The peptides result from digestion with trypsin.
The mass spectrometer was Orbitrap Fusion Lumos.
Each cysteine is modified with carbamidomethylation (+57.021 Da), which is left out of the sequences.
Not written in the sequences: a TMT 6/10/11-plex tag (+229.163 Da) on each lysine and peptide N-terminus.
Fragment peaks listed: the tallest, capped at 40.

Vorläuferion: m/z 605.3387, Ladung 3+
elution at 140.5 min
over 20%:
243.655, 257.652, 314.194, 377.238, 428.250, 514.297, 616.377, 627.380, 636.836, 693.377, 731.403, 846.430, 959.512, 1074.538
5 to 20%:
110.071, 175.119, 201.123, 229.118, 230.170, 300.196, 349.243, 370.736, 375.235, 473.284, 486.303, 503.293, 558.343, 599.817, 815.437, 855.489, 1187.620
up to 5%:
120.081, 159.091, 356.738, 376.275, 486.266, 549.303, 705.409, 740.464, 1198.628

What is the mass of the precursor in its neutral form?
Result 1812.994 Da; calc: (m/z − 1.00728) × 3.

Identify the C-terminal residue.
That is arginine (R).

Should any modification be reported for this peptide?
Nope.

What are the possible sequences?
FHLLDIDDLQSIR (99%)

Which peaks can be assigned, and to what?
{"H immonium": 110.071, "F immonium": 120.081, "y1": 175.119, "int. SI": 201.123, "int. LD": 229.118, "tag ion": 230.170, "b2++": 257.652, "b3++": 314.194, "a1": 349.243, "b4++": 370.736, "y3": 375.235, "b1": 377.238, "b5++": 428.250, "y4-NH3": 486.266, "a2": 486.303, "y4": 503.293, "b2": 514.297, "b8++": 599.817, "y5": 616.377, "b3": 627.380, "y6": 731.403, "b4": 740.464, "y7": 846.430, "b5": 855.489, "y8": 959.512, "y9": 1074.538, "y10": 1187.620, "b8": 1198.628}

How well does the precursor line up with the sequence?
Against the calculated m/z of 605.3385, the error is +0.3 ppm.

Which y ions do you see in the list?
y1, y3, y4, y5, y6, y7, y8, y9 and y10.

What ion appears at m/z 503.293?
m/z 503.293, ion y4, the last 4 residues (QSIR), charge 1+.

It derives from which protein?
Carbonyl reductase (NADPH) (A0ABI8AGH8), residues 59 to 71 (other genes whose proteins hold it: 3).